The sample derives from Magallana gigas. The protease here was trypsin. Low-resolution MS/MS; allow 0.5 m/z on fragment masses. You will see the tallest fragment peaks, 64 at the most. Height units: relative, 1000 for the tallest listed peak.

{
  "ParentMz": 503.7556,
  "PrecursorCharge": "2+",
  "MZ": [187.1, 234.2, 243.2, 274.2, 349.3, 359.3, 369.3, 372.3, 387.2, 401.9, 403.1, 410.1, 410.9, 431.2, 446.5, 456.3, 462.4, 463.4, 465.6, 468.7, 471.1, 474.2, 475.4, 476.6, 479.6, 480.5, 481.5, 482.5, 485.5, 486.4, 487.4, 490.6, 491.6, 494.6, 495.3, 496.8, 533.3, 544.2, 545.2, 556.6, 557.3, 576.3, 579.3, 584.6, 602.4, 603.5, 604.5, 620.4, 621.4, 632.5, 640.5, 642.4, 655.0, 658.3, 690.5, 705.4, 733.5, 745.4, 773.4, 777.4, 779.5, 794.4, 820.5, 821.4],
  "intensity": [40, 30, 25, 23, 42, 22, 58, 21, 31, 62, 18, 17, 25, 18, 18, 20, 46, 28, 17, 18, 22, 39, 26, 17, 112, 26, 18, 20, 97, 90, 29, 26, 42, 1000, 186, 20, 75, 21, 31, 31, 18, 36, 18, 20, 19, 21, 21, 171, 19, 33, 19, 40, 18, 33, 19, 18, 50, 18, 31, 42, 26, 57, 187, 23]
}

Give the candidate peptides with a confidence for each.
1) GESLSALDSK, 99%

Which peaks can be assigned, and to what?
precursor-H2O²⁺ 494.6, y8 820.5, y6 620.4, y5 533.3, b4-H2O 369.3, y7 733.5, y4 462.4, y3 349.3, b2 187.1, b5 474.2, b7 658.3, b4 387.2, b8 773.4, y2 234.2, b3 274.2, y8 iso1 821.4, y6 iso1 621.4

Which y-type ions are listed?
y2, y3, y4, y5, y6, y7 and y8.

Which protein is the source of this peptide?
Vesicle-trafficking protein SEC22b (A0A8W8L871), residues 162 to 171; number of other genes with the same peptide: 2.

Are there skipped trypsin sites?
The peptide contains none.

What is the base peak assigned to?
The peak at m/z 494.6 is the ion precursor-H2O²⁺, which here means the whole peptide after loss of water.